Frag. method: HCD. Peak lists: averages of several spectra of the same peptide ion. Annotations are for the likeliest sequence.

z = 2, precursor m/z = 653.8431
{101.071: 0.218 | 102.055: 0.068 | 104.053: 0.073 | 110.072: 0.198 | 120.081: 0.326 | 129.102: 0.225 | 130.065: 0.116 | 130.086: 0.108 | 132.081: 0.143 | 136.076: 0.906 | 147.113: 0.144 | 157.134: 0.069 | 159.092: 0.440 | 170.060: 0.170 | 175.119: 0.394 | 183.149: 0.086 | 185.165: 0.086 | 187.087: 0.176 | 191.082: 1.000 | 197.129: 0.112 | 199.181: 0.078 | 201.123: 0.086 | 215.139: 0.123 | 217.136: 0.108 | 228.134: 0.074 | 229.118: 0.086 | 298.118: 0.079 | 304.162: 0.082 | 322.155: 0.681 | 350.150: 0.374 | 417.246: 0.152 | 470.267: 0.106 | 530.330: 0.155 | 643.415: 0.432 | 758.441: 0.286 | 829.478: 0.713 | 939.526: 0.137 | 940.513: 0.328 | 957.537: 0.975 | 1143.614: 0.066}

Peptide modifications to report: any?
No, none to report.

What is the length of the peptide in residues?
The peptide has 10 residues.

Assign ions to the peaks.
175.12: y1 +R, 304.16: y2 +E, 417.25: y3 +L, 530.33: y4 +L, 643.42: y5 +L, 758.44: y6 +D, 829.48: y7 +A, 957.54: y8 +Q, 1143.61: y9 +W, 350.15: b2 +YW, 939.53: y8-H2O, 940.51: y8-NH3, 470.27: y8-H2O²⁺, 322.16: a2, 201.12: int. DL-CO, 229.12: int. DL, 101.07: imm. Q, 102.06: imm. E, 136.08: imm. Y, 159.09: imm. W

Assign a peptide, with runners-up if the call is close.
YWQADLLLER
Posterior probability: 99%

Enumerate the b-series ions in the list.
b2.

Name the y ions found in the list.
y1, y2, y3, y4, y5, y6, y7, y8 and y9.